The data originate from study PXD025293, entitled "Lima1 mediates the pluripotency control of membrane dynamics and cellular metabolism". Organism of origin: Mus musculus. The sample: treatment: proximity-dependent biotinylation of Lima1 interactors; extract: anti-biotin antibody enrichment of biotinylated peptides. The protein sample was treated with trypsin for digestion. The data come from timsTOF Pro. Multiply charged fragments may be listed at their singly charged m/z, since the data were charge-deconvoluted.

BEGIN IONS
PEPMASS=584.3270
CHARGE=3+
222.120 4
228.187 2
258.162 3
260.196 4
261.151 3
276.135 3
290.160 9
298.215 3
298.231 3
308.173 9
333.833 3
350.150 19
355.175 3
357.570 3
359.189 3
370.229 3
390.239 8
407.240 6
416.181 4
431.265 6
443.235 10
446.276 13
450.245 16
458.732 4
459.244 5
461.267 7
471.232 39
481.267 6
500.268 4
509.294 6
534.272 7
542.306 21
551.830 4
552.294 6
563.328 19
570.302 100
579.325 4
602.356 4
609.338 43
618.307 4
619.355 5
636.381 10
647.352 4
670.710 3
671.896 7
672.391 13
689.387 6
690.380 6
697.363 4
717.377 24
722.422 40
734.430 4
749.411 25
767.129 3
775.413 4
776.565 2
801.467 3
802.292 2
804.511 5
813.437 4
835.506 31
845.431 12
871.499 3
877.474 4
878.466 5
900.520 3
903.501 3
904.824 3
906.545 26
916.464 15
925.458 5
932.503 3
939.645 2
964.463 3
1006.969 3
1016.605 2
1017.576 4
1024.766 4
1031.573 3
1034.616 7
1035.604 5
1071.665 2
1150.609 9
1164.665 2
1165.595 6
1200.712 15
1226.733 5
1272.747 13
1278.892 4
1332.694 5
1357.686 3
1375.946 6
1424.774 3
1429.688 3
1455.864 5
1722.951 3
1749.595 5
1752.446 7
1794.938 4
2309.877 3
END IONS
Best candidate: HVAYVFQALIYWIK, 99%
Modifications: none
Molecular formula: C89H127N19O18
Calculated monoisotopic mass: 1749.9606 Da
Error: -0.8 ppm
Intensity explained: 55%
Cleavages seen: 10 of 13
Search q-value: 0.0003
Measured neutral mass: 1749.959 Da
Order taken from the database: H1-A3, I13-K14
Peak assignments: b5 = 570.302; y4 = 609.338; y5 = 722.422; b4 = 471.232; y6 = 835.506; y7 = 906.545; y12-NH3++ = 749.411; b6 = 717.377; a5 = 542.306; int YW = 350.150; b8 = 916.464; y3 = 446.276; b7 = 845.431; b3-H2O = 290.160; b3 = 308.173; int LIY = 390.239; b5-H2O = 552.294; y8-NH3++ = 509.294; y8-NH3 = 1017.576; b8++ = 458.732; y2 = 260.196; b6++ = 359.189; int FQ = 276.135; int ALI = 298.215